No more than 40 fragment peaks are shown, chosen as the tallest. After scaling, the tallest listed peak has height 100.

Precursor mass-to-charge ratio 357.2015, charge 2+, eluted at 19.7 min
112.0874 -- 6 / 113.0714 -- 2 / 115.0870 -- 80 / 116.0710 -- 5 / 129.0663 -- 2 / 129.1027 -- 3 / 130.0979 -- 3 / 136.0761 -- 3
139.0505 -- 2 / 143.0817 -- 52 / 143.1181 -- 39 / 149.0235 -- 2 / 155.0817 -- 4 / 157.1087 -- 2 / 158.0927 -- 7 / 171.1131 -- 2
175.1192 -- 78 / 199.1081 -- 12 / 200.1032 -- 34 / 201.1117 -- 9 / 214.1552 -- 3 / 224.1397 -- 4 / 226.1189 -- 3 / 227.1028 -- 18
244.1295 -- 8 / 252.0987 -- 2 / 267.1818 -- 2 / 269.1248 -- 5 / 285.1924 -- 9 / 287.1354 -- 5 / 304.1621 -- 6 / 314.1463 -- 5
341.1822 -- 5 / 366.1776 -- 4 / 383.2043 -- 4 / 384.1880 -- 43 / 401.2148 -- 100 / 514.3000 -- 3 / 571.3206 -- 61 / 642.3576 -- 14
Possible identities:
#1 AAGLPER - low, 40%
#2 AALGPER - very low, 35%
#3 another sequence or form - very low, 25%
The peaks leave doubt about the order of one residue pair.
Measured neutral mass: 712.388 Da
Peak labels under the best match:
112.0874: immonium R-NH3
115.0870: a2
129.0663: internal-AG
143.0817: b2
143.1181: internal-GL-CO
157.1087: y1-H2O
158.0927: y1-NH3
171.1131: internal-GL
175.1192: y1
199.1081: internal-PE-CO
200.1032: b3
227.1028: internal-PE
287.1354: y2-NH3
304.1621: y2
383.2043: y3-H2O
384.1880: y3-NH3
401.2148: y3
514.3000: y4
571.3206: y5
642.3576: y6

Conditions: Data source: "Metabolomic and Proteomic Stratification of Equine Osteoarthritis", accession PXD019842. Sample: Equus caballus. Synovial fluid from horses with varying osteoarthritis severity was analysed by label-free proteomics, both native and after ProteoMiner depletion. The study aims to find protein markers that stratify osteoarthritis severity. Conditions of this sample: material: synovial fluid; extract: native (no depletion). Digestion protease: trypsin. Run on Q Exactive.